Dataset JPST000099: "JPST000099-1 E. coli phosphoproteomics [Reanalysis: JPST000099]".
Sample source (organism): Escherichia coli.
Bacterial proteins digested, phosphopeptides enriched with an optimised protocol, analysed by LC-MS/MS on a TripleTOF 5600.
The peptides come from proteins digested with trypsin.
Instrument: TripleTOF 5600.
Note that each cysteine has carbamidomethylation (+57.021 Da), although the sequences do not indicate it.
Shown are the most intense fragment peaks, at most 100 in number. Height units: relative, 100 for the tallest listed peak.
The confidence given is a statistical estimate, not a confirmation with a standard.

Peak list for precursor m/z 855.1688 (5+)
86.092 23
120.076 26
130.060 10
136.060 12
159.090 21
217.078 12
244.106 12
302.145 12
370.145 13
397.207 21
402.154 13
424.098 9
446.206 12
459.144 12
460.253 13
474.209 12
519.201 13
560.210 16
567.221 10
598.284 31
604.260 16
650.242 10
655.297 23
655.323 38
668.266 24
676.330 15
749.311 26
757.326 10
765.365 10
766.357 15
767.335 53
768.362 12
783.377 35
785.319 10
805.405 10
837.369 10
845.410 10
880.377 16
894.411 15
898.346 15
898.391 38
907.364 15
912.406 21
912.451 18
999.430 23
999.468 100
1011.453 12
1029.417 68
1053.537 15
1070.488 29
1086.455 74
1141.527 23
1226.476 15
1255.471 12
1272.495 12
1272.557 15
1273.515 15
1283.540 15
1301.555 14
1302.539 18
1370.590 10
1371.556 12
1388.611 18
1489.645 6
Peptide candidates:
* DGEHQTVMMGWTGDNGDPDNFFATLFSCAASEQGSNYSK | 0.90
Theoretical neutral mass: 4270.7579 Da; Mass error: +11.6 ppm; Explained intensity: 50%; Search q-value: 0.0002; Protein match: Dipeptide-binding protein (dppA, P23847); Measured neutral mass: 4270.808 Da; Order not fixed by the main ion series: D1-Q5, T12-F22, A23-S27, S35-N36, Y37-K39
Peak labels:
397.207  y3
598.284  y5
655.297  y6
783.377  y7
912.406  y8
999.430  y9
1070.488  y10
1141.527  y11
1301.555  y12
567.221  b5
668.266  b6
767.335  b7
1029.417  b9
1086.455  b10
1272.495  b11
1226.476  b22++
765.365  y7-H2O
894.411  y8-H2O
1283.540  y12-H2O
1370.590  y13-H2O
1371.556  y13-NH3
650.242  b6-H2O
749.311  b7-H2O
880.377  b8-H2O
1255.471  b11-NH3
907.364  b17-H2O++
159.090  imm. W